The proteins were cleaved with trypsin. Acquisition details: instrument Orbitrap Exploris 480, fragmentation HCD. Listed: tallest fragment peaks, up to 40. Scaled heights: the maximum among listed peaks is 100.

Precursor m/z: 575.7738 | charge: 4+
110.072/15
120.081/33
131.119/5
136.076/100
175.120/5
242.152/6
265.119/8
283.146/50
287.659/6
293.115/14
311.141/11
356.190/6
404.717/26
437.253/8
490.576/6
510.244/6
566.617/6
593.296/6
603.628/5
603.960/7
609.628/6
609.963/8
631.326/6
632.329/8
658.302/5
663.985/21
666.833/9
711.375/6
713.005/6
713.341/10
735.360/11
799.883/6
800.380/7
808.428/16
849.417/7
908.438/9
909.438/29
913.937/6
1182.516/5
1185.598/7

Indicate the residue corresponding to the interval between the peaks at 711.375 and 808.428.
A residue mass of 97.053, that of proline (P), matches the observed gap of 97.053.

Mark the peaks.
175.120 -> y1 +R; 437.253 -> y3 +VY; 287.659 -> y4^2 +H; 711.375 -> y5 +H; 356.190 -> y5^2; 808.428 -> y6 +P; 404.717 -> y6^2; 1185.598 -> y9 +TFE; 593.296 -> y9^2; 666.833 -> y10^2 +F; 735.360 -> y11^2 +H; 490.576 -> y11^3; 799.883 -> y12^2 +E; 849.417 -> y13^2 +V; 566.617 -> y13^3; 913.937 -> y14^2 +E; 609.628 -> y14^3; 663.985 -> y15^3 +Y; 713.005 -> y16^3 +F; 311.141 -> b2 +YF; 283.146 -> a2; 265.119 -> int(YE-28); 293.115 -> int(YE); 110.072 -> imm H; 120.081 -> imm F; 136.076 -> imm Y; 609.963 -> y14^3+i; 713.341 -> y16^3+i; 800.380 -> y12^2+i

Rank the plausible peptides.
YFYEVEHFTFEPHHVYR
Estimated probability: 99%